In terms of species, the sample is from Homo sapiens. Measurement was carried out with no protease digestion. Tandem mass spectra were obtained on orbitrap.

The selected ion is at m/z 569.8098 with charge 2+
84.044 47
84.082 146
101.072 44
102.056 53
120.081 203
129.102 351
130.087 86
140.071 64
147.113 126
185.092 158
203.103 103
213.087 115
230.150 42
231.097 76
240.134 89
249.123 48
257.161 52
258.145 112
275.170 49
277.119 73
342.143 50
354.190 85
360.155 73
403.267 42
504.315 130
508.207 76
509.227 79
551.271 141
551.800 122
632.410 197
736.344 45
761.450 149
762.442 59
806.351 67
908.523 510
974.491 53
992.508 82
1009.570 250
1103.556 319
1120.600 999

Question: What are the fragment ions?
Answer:
mz,ion
84.044,E-H2O immonium
84.082,K-NH3 immonium
101.072,Q immonium
102.056,a1
120.081,F immonium
129.102,y1-H2O
130.087,y1-NH3
147.113,y1
203.103,a2
213.087,b2-H2O
230.150,internal KT
231.097,b2
249.123,internal TF
257.161,y2-H2O
258.145,y2-NH3
275.170,y2
277.119,internal FE
360.155,b3-H2O
403.267,y3
504.315,y4
632.410,y5
736.344,b6
761.450,y6
908.523,y7
974.491,b8-H2O
992.508,b8
1009.570,y8

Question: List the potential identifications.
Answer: ETFEKTKQK
How sure: almost certain
Could also be: none